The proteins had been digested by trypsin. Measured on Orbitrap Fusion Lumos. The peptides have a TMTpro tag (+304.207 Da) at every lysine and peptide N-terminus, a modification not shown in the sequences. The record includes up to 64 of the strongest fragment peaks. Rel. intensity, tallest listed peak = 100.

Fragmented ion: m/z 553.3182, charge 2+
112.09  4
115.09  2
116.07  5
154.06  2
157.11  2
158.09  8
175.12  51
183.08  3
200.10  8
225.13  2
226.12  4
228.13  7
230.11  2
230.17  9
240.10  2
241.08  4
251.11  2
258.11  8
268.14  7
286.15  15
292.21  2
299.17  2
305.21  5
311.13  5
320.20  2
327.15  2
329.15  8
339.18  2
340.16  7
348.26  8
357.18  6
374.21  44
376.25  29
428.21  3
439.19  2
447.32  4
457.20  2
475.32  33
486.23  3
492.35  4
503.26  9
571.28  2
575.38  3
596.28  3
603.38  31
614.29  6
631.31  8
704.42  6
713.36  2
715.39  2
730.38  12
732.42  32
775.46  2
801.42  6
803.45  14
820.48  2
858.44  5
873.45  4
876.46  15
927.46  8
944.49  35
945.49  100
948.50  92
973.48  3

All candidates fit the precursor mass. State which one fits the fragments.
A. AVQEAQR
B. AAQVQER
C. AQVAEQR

A fits best.

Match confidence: 0.99
Ion assignments: 112.09 immonium R-NH3; 157.11 y1-H2O; 158.09 y1-NH3; 175.12 y1; 200.10 int. AQ; 228.13 int. VQ; 230.11 int. QE-CO; 240.10 int. QE-H2O; 258.11 int. QE; 286.15 y2-NH3; 305.21 whole tag; 311.13 int. QEA-H2O; 329.15 int. QEA; 348.26 a1; 357.18 y3-NH3; 374.21 y3; 376.25 b1; 428.21 int. VQEA; 447.32 a2; 457.20 int. QEAQ; 475.32 b2; 486.23 y4-NH3; 503.26 y4; 575.38 a3; 603.38 b3; 614.29 y5-NH3; 631.31 y5; 704.42 a4; 713.36 y6-NH3; 715.39 b4-NH3; 730.38 y6; 732.42 b4; 775.46 a5; 803.45 b5